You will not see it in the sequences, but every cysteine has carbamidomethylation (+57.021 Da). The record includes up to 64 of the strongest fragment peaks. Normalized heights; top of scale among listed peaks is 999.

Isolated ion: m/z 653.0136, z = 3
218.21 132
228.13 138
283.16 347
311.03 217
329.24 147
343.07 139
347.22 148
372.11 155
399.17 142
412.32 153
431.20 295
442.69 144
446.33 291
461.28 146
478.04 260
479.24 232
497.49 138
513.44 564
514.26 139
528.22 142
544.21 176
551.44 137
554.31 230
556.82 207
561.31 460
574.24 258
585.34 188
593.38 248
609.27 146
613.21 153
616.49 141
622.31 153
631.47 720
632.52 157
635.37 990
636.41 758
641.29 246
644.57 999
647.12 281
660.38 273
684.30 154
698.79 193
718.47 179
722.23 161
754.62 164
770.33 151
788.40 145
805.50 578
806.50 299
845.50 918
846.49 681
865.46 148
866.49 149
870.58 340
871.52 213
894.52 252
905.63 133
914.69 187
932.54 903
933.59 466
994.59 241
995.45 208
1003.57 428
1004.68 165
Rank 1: KKDPTIAEAASGQVDVEAK
Estimated probability: 0.99
Modifications: none; Theoretical neutral mass: 1956.0164 Da; Intensity explained: 36%; Cleavages seen: 10 of 18; Protein: RNA polymerase sigma factor SigA (sigA, A0A9X5LT10); Protein's organism: Cutibacterium granulosum
Fragment assignments:
218.21 132 y2
228.13 138 n/a
283.16 347 n/a
311.03 217 n/a
329.24 147 y3-18
343.07 139 n/a
347.22 148 y3
372.11 155 n/a
399.17 142 n/a
412.32 153 n/a
431.20 295 n/a
442.69 144 n/a
446.33 291 y4
461.28 146 n/a
478.04 260 b9^2
479.24 232 n/a
497.49 138 n/a
513.44 564 b10^2
514.26 139 n/a
528.22 142 n/a
544.21 176 n/a
551.44 137 n/a
554.31 230 n/a
556.82 207 b11^2
561.31 460 y5
574.24 258 n/a
585.34 188 b12^2
593.38 248 n/a
609.27 146 n/a
613.21 153 n/a
616.49 141 n/a
622.31 153 n/a
631.47 720 n/a
632.52 157 n/a
635.37 990 n/a
636.41 758 n/a
641.29 246 n/a
644.57 999 n/a
647.12 281 prec-18^3
660.38 273 y6
684.30 154 n/a
698.79 193 n/a
718.47 179 n/a
722.23 161 n/a
754.62 164 b7
770.33 151 n/a
788.40 145 y7
805.50 578 n/a
806.50 299 n/a
845.50 918 y8
846.49 681 n/a
865.46 148 n/a
866.49 149 b8-17
870.58 340 b17^2
871.52 213 n/a
894.52 252 n/a
905.63 133 n/a
914.69 187 n/a
932.54 903 y9
933.59 466 y9 13C
994.59 241 n/a
995.45 208 n/a
1003.57 428 y10
1004.68 165 y10 13C

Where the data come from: Sample species: Cutibacterium granulosum DSM 20700. The peptides come from proteins digested with trypsin. Instrument: Orbitrap Fusion Lumos; fragmentation: CID. Fragment m/z values are accurate only to about 0.5.